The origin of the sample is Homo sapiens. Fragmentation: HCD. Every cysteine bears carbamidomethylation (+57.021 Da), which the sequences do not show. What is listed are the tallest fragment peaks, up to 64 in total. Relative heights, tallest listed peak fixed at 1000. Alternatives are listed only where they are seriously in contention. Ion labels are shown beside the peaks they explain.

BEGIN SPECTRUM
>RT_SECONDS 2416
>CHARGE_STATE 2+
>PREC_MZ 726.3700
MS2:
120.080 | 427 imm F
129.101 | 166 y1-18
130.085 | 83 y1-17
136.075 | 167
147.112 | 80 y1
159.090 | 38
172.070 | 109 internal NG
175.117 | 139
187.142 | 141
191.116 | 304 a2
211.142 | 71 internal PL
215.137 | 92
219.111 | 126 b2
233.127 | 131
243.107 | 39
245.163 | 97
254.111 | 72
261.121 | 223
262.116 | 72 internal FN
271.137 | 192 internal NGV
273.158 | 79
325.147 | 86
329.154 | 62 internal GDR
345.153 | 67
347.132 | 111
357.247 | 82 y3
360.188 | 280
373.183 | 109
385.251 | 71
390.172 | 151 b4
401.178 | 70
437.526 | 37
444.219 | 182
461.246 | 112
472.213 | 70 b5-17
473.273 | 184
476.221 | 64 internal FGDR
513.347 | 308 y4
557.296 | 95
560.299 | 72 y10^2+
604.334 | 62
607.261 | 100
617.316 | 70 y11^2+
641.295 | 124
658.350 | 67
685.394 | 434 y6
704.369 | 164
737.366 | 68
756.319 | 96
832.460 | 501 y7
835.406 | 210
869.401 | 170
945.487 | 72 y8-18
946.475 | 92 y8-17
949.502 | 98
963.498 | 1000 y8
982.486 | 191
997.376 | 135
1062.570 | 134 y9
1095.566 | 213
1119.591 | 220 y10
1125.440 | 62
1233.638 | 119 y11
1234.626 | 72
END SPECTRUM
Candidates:
- AFNGVMFGDRPLK 99%
Chemical formula: C66H102N18O17S
Explained intensity: 53%
Residues whose order the peaks leave open: A1-F2, G8-D9, P11-L12